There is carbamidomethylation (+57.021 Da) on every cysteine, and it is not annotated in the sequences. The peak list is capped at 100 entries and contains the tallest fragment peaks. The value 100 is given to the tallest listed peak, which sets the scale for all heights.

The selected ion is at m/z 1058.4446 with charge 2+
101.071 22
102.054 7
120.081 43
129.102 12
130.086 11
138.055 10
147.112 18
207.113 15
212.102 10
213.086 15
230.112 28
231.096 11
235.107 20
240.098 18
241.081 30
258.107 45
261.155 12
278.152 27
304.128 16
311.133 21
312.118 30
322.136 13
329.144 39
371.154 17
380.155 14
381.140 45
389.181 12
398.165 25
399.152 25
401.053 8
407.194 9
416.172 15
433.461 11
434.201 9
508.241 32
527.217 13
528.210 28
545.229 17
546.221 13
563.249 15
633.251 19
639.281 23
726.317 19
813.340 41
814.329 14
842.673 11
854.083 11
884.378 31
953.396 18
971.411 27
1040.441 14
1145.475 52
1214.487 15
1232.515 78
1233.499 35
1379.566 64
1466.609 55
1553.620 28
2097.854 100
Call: QEASFSSFSSSSASSMTEMK
Match confidence: very high
Could also be: none
Calculated monoisotopic mass: 2114.8773 Da
Precursor error: -1.2 ppm
Bonds covered: 17 of 19
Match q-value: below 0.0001
Protein: Titin (Ttn, A2ASS6)
Position in protein: 35049-35068
Organism: Mus musculus
Measured neutral mass: 2114.875 Da
Explained peaks:
mz,ion
101.071,a1
102.054,Imm-E
120.081,Imm-F
129.102,y1-H2O
130.086,y1-NH3
147.112,y1
207.113,int SF-CO
213.086,int TE-H2O
230.112,a2
231.096,int TE
235.107,int SF
240.098,b2-H2O
241.081,b2-NH3
258.107,b2
278.152,y2
304.128,int SFS-H2O
311.133,b3-H2O
312.118,b3-NH3
322.136,int SFS
329.144,b3
389.181,y3-H2O
398.165,b4-H2O
399.152,b4-NH3
407.194,y3
416.172,b4
508.241,y4
545.229,b5-H2O
546.221,b5-NH3
563.249,b5
633.251,b6-NH3
639.281,y5
726.317,y6
813.340,y7
884.378,b8
953.396,b9-H2O
971.411,b9
1040.441,b10-H2O
1145.475,b11
1214.487,b12-H2O
1232.515,b12
1379.566,y13
1466.609,y14
1553.620,y15

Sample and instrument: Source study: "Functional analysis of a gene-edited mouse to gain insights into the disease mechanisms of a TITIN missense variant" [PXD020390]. Derived from Mus musculus. Sample conditions: material: heart. The enzyme used for digestion was trypsin. The mass spectrometer used for acquisition was Q Exactive.